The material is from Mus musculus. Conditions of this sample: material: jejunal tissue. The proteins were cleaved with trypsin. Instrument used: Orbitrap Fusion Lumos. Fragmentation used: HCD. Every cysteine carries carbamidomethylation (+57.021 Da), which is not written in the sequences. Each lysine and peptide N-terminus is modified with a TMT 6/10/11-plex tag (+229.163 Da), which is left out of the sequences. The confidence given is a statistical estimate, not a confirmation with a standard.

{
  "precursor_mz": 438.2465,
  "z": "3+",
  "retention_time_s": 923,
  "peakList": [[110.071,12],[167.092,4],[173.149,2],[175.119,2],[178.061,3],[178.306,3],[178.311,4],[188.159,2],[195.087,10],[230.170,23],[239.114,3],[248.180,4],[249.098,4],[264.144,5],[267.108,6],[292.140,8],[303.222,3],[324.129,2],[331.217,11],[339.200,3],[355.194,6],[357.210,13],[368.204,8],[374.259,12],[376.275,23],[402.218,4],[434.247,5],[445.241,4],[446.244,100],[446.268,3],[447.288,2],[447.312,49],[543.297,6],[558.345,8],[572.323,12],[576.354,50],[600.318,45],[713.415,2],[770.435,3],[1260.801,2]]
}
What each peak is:
376.275,y1
447.312,y2
576.354,y3
713.415,y4
357.210,y4^2
770.435,y5
434.247,y6^2
331.217,b1
446.244,b2
543.297,b3
600.318,b4
558.345,y3-H2O
303.222,a1
572.323,a4
167.092,internal GH-CO
195.087,internal GH
239.114,internal HE-CO
249.098,internal HE-H2O
267.108,internal HE
292.140,internal PGH
324.129,internal GHE
110.071,immonium H
230.170,tag ion
Candidate: TDPGHEAK (secure)
Mods: only the fixed ones | Formula: C51[13C]8H95N13[15N]2O18 | Monoisotopic mass: 1311.7189 Da | Precursor mass error: -0.9 ppm | Matched intensity: 85% | Backbone bonds with an ion: 7 of 7 | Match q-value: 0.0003 | Source protein: Complement C3 (C3, P01027) | Protein's organism: Mus musculus | Precursor neutral mass: 1311.718 Da